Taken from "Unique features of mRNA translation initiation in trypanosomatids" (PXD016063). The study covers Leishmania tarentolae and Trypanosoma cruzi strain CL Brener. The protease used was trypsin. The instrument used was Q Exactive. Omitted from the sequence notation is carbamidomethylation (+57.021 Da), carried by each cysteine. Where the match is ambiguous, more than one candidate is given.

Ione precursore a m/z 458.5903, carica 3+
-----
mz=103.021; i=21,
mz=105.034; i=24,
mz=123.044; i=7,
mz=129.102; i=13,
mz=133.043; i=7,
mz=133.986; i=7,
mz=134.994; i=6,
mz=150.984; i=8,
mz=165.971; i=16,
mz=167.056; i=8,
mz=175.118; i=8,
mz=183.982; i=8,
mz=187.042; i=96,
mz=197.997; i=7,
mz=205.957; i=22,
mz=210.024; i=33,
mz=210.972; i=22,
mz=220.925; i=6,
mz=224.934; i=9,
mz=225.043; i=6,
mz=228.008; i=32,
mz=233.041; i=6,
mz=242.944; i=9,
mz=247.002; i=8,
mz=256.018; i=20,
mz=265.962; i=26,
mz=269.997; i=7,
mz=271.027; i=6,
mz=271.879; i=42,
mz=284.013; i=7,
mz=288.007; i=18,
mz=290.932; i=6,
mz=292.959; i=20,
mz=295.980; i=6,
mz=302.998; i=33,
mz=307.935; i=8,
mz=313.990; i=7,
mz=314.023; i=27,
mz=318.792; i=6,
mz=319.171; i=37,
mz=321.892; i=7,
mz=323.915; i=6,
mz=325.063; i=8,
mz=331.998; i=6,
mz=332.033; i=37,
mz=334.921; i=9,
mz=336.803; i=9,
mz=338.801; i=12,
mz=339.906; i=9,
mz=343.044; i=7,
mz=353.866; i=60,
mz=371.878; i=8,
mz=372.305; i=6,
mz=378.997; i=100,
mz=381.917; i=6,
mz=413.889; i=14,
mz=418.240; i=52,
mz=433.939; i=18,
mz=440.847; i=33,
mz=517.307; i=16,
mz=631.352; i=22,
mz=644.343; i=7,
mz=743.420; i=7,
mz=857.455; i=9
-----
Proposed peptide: AKIMEAVNVVGSR
Probability correct: 0.90
Mass error: -0.4 ppm | Matched intensity: 13% | Bonds covered: 6 of 12 | Residues whose order the peaks leave open: A1-A6, G11-S12
Ions assigned:
-----
mz=103.021; i=21; id=?,
mz=105.034; i=24; id=?,
mz=123.044; i=7; id=?,
mz=129.102; i=13; id=?,
mz=133.043; i=7; id=?,
mz=133.986; i=7; id=?,
mz=134.994; i=6; id=?,
mz=150.984; i=8; id=?,
mz=165.971; i=16; id=?,
mz=167.056; i=8; id=?,
mz=175.118; i=8; id=y1,
mz=183.982; i=8; id=?,
mz=187.042; i=96; id=?,
mz=197.997; i=7; id=?,
mz=205.957; i=22; id=?,
mz=210.024; i=33; id=?,
mz=210.972; i=22; id=?,
mz=220.925; i=6; id=?,
mz=224.934; i=9; id=?,
mz=225.043; i=6; id=?,
mz=228.008; i=32; id=?,
mz=233.041; i=6; id=?,
mz=242.944; i=9; id=?,
mz=247.002; i=8; id=?,
mz=256.018; i=20; id=?,
mz=265.962; i=26; id=?,
mz=269.997; i=7; id=?,
mz=271.027; i=6; id=?,
mz=271.879; i=42; id=?,
mz=284.013; i=7; id=?,
mz=288.007; i=18; id=?,
mz=290.932; i=6; id=?,
mz=292.959; i=20; id=?,
mz=295.980; i=6; id=?,
mz=302.998; i=33; id=?,
mz=307.935; i=8; id=?,
mz=313.990; i=7; id=?,
mz=314.023; i=27; id=?,
mz=318.792; i=6; id=?,
mz=319.171; i=37; id=y3,
mz=321.892; i=7; id=?,
mz=323.915; i=6; id=?,
mz=325.063; i=8; id=?,
mz=331.998; i=6; id=?,
mz=332.033; i=37; id=?,
mz=334.921; i=9; id=?,
mz=336.803; i=9; id=?,
mz=338.801; i=12; id=?,
mz=339.906; i=9; id=?,
mz=343.044; i=7; id=?,
mz=353.866; i=60; id=?,
mz=371.878; i=8; id=?,
mz=372.305; i=6; id=?,
mz=378.997; i=100; id=?,
mz=381.917; i=6; id=?,
mz=413.889; i=14; id=?,
mz=418.240; i=52; id=y4,
mz=433.939; i=18; id=?,
mz=440.847; i=33; id=?,
mz=517.307; i=16; id=y5,
mz=631.352; i=22; id=y6,
mz=644.343; i=7; id=b6,
mz=743.420; i=7; id=?,
mz=857.455; i=9; id=b8
-----